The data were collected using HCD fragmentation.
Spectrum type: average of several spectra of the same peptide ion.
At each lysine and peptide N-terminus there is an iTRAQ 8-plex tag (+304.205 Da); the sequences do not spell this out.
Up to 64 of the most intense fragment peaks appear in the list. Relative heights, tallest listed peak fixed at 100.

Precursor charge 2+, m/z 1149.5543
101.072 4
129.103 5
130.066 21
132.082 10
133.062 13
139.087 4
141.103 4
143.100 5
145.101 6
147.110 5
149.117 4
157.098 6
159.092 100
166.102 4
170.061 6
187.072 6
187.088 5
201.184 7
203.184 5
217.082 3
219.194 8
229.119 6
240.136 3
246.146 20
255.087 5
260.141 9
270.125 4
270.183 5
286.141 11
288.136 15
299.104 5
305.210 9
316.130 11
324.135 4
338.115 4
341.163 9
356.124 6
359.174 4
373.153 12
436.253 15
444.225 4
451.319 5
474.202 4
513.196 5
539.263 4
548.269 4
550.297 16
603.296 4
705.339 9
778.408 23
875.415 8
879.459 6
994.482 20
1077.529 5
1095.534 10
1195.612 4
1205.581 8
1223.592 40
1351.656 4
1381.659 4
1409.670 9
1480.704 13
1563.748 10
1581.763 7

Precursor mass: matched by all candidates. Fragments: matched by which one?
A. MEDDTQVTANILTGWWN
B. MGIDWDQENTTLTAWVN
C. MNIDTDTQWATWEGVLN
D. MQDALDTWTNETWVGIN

Pick C, MNIDTDTQWATWEGVLN. Matching the b and y ions to the spectrum gives 3 for A, 2 for B, 12 for C and 4 for D.

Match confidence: confident
Peaks accounted for:
* 133.062 = y1
* 246.146 = y2
* 436.253 = b1
* 550.297 = b2
* 778.408 = b4
* 879.459 = b5
* 994.482 = b6
* 1095.534 = b7
* 1223.592 = b8
* 1409.670 = b9
* 1480.704 = b10
* 1581.763 = b11
* 229.119 = y2-NH3
* 1077.529 = b7-H2O
* 1205.581 = b8-H2O
* 1563.748 = b11-H2O
* 1195.612 = a8
* 1381.659 = a9
* 129.103 = internal GV-CO
* 157.098 = internal GV
* 187.072 = internal EG
* 217.082 = internal DT
* 260.141 = internal TW-CO
* 270.125 = internal TW-H2O
* 270.183 = internal GVL
* 286.141 = internal EGV
* 288.136 = internal TW
* 316.130 = internal WE
* 341.163 = internal WAT-H2O
* 359.174 = internal WAT
* 373.153 = internal WEG
* 474.202 = internal TWEG
* 101.072 = imm(Q)
* 159.092 = imm(W)
* 305.210 = tag ion